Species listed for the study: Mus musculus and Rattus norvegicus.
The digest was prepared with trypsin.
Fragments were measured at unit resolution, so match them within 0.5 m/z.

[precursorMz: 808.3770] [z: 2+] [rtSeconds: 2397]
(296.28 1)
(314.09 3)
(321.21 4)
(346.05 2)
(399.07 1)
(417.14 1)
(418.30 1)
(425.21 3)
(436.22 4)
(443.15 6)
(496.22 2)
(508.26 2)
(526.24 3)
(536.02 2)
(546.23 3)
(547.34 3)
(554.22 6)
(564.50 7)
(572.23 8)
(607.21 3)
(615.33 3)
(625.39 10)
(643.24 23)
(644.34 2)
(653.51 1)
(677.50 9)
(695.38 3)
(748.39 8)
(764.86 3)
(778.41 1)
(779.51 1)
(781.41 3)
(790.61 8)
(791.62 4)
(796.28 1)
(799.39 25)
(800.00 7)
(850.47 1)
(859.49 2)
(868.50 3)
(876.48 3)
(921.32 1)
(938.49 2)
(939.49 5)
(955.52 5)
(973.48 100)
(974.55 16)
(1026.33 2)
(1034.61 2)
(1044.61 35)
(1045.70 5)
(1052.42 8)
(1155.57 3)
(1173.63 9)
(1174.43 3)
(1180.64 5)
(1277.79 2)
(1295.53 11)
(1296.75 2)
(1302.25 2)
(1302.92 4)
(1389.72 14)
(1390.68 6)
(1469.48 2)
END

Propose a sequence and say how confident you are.
PESEEAPQALQDSSK, 0.99

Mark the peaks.
314.09 → b3
321.21 → y3
425.21 → b4-18
436.22 → y4
443.15 → b4
546.23 → y5-18
547.34 → y5-17
554.22 → b5-18
564.50 → y5
572.23 → b5
615.33 → a6
625.39 → b6-18
643.24 → b6
644.34 → b6 M+1
677.50 → y6
695.38 → y13^2
748.39 → y7
799.39 → p-18^2
868.50 → b8
876.48 → y8
939.49 → b9
955.52 → y9-18
973.48 → y9
974.55 → y9 M+1
1044.61 → y10
1045.70 → y10 M+1
1052.42 → b10
1155.57 → y11-18
1173.63 → y11
1174.43 → y11 M+1
1180.64 → b11
1295.53 → b12
1389.72 → y13
1390.68 → y13 M+1

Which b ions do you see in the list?
b3, b4, b5, b6, b8, b9, b10, b11 and b12.